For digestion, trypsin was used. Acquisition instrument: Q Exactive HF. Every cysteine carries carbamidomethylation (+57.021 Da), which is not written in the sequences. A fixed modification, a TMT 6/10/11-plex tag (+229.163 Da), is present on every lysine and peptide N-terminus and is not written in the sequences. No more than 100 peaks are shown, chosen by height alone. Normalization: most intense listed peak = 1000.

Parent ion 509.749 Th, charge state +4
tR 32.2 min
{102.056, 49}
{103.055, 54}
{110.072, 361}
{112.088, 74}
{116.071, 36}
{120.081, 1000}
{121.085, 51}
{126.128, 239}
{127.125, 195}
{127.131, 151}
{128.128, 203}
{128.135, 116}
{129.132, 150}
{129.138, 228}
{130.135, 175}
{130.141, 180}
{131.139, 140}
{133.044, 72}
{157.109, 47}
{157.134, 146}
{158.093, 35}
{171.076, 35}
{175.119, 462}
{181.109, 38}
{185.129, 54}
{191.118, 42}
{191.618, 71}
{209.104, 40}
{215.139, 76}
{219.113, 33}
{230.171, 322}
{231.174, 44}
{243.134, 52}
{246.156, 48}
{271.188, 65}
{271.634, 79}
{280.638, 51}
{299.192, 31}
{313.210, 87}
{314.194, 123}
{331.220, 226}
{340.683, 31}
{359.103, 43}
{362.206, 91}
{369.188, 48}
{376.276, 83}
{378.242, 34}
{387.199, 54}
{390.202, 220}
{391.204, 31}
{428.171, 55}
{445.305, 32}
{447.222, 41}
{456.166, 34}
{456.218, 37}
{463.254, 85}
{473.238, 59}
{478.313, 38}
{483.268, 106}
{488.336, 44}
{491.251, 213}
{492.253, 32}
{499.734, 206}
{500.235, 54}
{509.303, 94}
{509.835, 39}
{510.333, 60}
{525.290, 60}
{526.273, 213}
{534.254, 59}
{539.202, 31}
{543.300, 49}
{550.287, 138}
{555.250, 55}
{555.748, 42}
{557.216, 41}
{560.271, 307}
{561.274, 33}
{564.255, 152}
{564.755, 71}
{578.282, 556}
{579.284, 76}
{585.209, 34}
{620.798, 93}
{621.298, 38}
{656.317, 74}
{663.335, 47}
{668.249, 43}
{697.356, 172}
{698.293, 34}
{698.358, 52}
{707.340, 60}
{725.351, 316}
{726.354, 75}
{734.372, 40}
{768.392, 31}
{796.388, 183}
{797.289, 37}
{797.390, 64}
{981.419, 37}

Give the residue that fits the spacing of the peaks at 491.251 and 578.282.
Subtraction gives 87.031, which matches the residue mass of serine (S) (87.032).

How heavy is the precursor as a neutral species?
M = (m/z − 1.00728) × 4 = 2034.967 Da.

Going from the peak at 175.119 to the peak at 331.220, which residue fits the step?
It works out to 156.101, which fits arginine (R) (residue mass 156.101).

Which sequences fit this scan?
CTSFALESCAHPDRR 0.99

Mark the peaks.
120.081: F immonium
578.282: b_3
175.119: y_1
110.072: H immonium
230.171: tag ion
725.351: b_4
560.271: b_3-H2O
126.128: reporter
129.138: reporter
331.220: y_2
390.202: b_1
491.251: b_2
526.273: y_4-NH3
499.734: y_8^2
128.128: reporter
127.125: reporter
796.388: b_5
130.141: reporter
130.135: reporter
697.356: a_4
564.255: y_9^2
127.131: reporter
129.132: reporter
157.134: internal-AL-CO
131.139: reporter
550.287: a_3
314.194: y_2-NH3
128.135: reporter
620.798: y_10^2
362.206: a_1
313.210: y_2-H2O
463.254: a_2
579.284: b_3+i
215.139: internal-LE-CO
726.354: b_4+i
656.317: y_11^2
112.088: R-NH3 immonium
133.044: C(cam) immonium
564.755: y_9^2+i
797.390: b_5+i
707.340: b_4-H2O
525.290: y_4-H2O
473.238: b_2-H2O
555.250: y_9-H2O^2
185.129: internal-AL
500.235: y_8^2+i
243.134: internal-LE
698.358: a_4+i
121.085: F immonium+i
102.056: E immonium
543.300: y_4
369.188: internal-PDR
663.335: y_5-NH3
157.109: y_1-H2O
231.174: tag ion+i
191.118: internal-FA-CO
555.748: y_9-H2O^2+i
209.104: internal-AH
734.372: y_6-NH3
621.298: y_10^2+i
181.109: internal-AH-CO
456.218: y_7^2
158.093: y_1-NH3
456.166: internal-SCAH
219.113: internal-FA
561.274: b_3-H2O+i
492.253: b_2+i
768.392: a_5
340.683: y_5^2
391.204: b_1+i

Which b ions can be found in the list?
b1, b2, b3, b4 and b5.

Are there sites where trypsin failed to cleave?
The number of missed sites is 1: after R14.